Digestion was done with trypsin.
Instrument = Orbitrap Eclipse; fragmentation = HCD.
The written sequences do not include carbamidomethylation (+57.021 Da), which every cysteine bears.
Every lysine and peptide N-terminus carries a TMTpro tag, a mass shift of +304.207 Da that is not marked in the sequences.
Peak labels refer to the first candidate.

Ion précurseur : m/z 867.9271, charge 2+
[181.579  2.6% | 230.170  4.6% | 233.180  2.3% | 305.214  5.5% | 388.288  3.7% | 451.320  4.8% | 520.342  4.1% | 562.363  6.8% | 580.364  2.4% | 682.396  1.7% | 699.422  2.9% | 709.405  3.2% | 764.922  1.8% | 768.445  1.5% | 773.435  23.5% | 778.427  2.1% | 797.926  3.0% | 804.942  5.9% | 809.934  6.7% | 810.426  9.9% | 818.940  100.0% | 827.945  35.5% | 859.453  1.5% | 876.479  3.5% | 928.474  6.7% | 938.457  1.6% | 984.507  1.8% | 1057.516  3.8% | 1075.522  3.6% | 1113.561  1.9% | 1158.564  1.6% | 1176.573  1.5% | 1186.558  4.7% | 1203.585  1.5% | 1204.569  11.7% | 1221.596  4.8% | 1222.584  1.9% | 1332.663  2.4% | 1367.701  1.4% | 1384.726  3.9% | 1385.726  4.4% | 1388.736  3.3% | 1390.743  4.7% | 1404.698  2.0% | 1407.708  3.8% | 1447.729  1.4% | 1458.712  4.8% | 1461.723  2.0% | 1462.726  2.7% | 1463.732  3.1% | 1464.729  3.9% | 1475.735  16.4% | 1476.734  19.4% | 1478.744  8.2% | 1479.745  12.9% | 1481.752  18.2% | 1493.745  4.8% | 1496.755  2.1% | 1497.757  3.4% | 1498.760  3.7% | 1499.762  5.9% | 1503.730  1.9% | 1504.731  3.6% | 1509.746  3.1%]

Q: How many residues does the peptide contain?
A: It has 8 residues.

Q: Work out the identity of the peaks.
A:
451.320: y1
580.364: y2
709.405: y3
562.363: b2
699.422: b3
859.453: b4
778.427: y4-H3PO4
938.457: y5-H3PO4
1075.522: y6-H3PO4
682.396: b3-NH3
928.474: b5-H3PO4
1057.516: b6-H3PO4
1186.558: b7-H3PO4
818.940: p-H3PO4 2+
305.214: cleaved tag

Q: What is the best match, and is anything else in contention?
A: {"TRHCS[+79.9663]EEK": "99%"}

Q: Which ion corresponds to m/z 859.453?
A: You are looking at b4 at m/z 859.453, which corresponds to the first 4 residues (TRHC), charge 1+.

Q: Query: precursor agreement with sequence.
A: The error is -1.2 ppm, given a calculated m/z of 867.9281.